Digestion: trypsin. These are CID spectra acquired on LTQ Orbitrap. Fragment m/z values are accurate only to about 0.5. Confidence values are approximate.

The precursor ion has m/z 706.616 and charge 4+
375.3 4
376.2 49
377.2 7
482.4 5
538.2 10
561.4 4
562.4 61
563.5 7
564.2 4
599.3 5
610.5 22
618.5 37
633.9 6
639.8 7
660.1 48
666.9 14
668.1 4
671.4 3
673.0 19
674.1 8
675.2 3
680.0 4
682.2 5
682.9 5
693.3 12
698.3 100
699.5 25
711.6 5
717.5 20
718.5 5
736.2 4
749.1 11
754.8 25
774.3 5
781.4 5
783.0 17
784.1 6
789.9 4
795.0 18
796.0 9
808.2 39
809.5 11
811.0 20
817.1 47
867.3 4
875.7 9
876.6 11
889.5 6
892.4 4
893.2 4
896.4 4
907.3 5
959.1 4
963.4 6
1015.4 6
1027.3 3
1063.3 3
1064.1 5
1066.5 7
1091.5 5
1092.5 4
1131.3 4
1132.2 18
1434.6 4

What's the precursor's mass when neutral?
M = (m/z − 1.00728) × 4 = 2822.435 Da.

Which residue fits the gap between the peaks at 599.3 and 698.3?
Observed 99.0, residue mass 99.1, matched to valine (V).

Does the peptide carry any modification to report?
Yes - a TMT 6/10/11-plex tag on the N-terminus and a TMT 6/10/11-plex tag on K21.

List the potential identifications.
#1 [TMT6plex]-NAPSVPPQNTPQEAQQVDMWK[TMT6plex], 0.99

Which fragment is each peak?
376.2 -> y1 | 377.2 -> y1 isotope | 562.4 -> y2 | 563.5 -> y2 isotope | 599.3 -> b4 | 618.5 -> b10++ | 666.9 -> b11++ | 693.3 -> y3 | 698.3 -> b5 | 795.0 -> y11++ | 808.2 -> y4 | 889.5 -> y5-H2O | 892.4 -> b7 | 907.3 -> y5 | 959.1 -> b16++

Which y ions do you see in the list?
y1, y2, y3, y4, y5 and y11.

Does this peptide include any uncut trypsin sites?
No site was missed.

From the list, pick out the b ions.
b4, b5, b7, b10, b11 and b16.

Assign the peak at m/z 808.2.
The ion y4 accounts for m/z 808.2: the last 4 residues (DMWK), charge 1+.